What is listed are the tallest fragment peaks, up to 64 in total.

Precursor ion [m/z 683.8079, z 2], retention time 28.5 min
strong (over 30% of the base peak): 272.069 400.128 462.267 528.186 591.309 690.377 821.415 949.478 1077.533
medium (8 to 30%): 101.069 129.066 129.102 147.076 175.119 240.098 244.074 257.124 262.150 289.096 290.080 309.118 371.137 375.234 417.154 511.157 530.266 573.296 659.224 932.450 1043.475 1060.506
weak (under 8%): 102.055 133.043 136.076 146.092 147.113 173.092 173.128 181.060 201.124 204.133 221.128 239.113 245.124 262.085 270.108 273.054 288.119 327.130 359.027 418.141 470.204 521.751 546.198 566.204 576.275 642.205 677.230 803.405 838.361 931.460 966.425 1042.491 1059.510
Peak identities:
821.415 → y7
690.377 → y6
591.309 → y5
949.478 → y8
462.267 → y4
528.186 → b4-H2O
272.069 → b2-H2O
1077.533 → y9
400.128 → b3-H2O
262.150 → y2
659.224 → b5-H2O
290.080 → b2
257.124 → internal QQ
932.450 → y8-NH3
1060.506 → y9-NH3
417.154 → internal C[Carbamidomethyl]QQ
530.266 → y9-H2O^2
175.119 → y1
289.096 → internal C[Carbamidomethyl]Q
573.296 → y5-H2O
375.234 → y3
931.460 → y8-H2O
546.198 → b4
102.055 → a1
201.124 → internal SL
803.405 → y7-H2O
133.043 → imm. C(cam)
1059.510 → y9-H2O
262.085 → a2
173.128 → internal SL-CO
245.124 → y2-NH3
418.141 → b3
677.230 → b5
Best match: EC[Carbamidomethyl]QQMVESLSR
ID confidence: 0.99
Elemental formula: C53H91N17O21S2
Mass error: -0.3 ppm
Intensity explained: 77%
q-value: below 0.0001
Taxon: Sordaria macrospora
Observed mass: 1365.601 Da

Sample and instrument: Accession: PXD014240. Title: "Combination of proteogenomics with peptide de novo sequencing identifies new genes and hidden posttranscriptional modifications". Species: Sordaria macrospora. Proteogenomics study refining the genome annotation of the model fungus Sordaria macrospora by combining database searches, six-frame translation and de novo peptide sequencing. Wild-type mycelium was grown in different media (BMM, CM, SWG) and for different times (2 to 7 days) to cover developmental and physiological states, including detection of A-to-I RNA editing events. The sample: strain: R19027 (wild type); genotype: wild type; genome: PRJNA391581; material: mycelium; time: 7 days; medium: BMM liquid medium; method: trypsin digestion, pH 8. The proteins underwent trypsin digestion.